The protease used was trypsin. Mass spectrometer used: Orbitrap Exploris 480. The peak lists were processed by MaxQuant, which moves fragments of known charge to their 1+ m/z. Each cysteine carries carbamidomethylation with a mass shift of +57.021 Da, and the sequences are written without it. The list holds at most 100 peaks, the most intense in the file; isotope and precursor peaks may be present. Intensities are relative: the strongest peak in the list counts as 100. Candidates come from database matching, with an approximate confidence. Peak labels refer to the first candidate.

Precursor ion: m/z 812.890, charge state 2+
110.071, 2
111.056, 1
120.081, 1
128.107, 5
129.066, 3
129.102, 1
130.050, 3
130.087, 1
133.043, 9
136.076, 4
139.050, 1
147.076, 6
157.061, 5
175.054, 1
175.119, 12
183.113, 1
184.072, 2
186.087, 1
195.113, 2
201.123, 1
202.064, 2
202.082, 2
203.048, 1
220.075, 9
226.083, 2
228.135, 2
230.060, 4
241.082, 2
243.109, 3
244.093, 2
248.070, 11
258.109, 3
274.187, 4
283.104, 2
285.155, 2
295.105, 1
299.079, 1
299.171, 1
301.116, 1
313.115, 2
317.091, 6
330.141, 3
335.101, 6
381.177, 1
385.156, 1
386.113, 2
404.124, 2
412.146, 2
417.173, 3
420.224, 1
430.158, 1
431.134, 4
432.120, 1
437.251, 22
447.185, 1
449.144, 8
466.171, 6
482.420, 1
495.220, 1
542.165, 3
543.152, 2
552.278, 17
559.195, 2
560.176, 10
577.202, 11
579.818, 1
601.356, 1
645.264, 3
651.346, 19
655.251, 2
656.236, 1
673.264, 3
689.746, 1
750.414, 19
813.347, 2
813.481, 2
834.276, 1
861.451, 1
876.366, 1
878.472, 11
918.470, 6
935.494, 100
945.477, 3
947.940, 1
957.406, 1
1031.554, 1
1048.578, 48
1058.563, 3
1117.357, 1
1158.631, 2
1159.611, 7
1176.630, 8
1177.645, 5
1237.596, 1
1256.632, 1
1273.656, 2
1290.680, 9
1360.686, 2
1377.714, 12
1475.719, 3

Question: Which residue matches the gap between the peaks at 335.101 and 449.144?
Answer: The match is asparagine (N): gap 114.043, residue mass 114.043.

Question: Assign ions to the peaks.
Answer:
175.119  y1
274.187  y2
437.251  y3
552.278  y4
651.346  y5
750.414  y6
878.472  y7
935.494  y8
1048.578  y9
1176.630  y10
1290.680  y11
1377.714  y12
248.070  b2
335.101  b3
449.144  b4
577.202  b5
420.224  y3-NH3
861.451  y7-NH3
918.470  y8-NH3
1031.554  y9-NH3
1158.631  y10-H2O
1159.611  y10-NH3
579.818  y10-H2O 2+
1273.656  y11-NH3
1360.686  y12-NH3
230.060  b2-H2O
317.091  b3-H2O
431.134  b4-H2O
432.120  b4-NH3
559.195  b5-H2O
560.176  b5-NH3
673.264  b6-NH3
957.406  b9-NH3
133.043  a1
220.075  a2
184.072  int(SN-H2O)
186.087  int(GQ)
202.082  int(SN)
228.135  int(QV)
243.109  int(NQ)
285.155  int(GQV)
299.171  int(QLG)
330.141  int(SNQ)
417.173  int(SSNQ)
136.076  imm Y

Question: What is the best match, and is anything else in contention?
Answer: CSSNQLGQVVDYVR
Certainty: 99%

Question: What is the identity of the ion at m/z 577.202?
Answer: That peak, m/z 577.202, is b5: the first 5 residues (CSSNQ), charge 1+.

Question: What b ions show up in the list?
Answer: b2, b3, b4 and b5.

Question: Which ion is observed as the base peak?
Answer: That's y8 at m/z 935.494, in other words the last 8 residues (GQVVDYVR), charge 1+.